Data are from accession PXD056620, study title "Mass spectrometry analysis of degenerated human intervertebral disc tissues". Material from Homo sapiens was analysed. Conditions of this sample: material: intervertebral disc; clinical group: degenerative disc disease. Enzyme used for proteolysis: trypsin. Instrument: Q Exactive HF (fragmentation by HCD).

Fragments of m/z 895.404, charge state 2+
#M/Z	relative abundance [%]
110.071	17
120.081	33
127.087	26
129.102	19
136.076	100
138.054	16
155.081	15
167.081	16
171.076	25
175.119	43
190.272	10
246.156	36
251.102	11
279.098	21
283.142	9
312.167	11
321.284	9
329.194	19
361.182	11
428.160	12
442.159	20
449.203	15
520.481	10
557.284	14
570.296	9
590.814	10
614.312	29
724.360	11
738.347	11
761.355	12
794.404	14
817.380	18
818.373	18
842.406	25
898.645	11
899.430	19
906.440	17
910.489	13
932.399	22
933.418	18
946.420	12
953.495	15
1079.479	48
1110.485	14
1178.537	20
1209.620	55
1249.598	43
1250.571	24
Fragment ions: imm. F = 120.081, imm. Y = 136.076, y1+ = 175.119, y2+ = 246.156, a2+ = 251.102, b2+ = 279.098, y3+ = 361.182, b3+ = 442.159, internal DYVA = 449.203, y8+ = 817.380, y9+ = 932.399, y10+ = 1079.479, y11+ = 1178.537, y12+ = 1249.598
Best hit: YDYVAVFN(+0.98)GGEVNDAR
Confidence: 0.90
Other possibilities: YDYVAVFNGGEVN(+0.98)DAR 0.05
The fragments leave the site open.
Modifications: deamidation on N8 | Formula: C79H112N20O28 | Backbone bonds with an ion: 10 of 15 | Observed mass: 1788.793 Da | Order not shown by the fragments: Y1-D2, G9-N13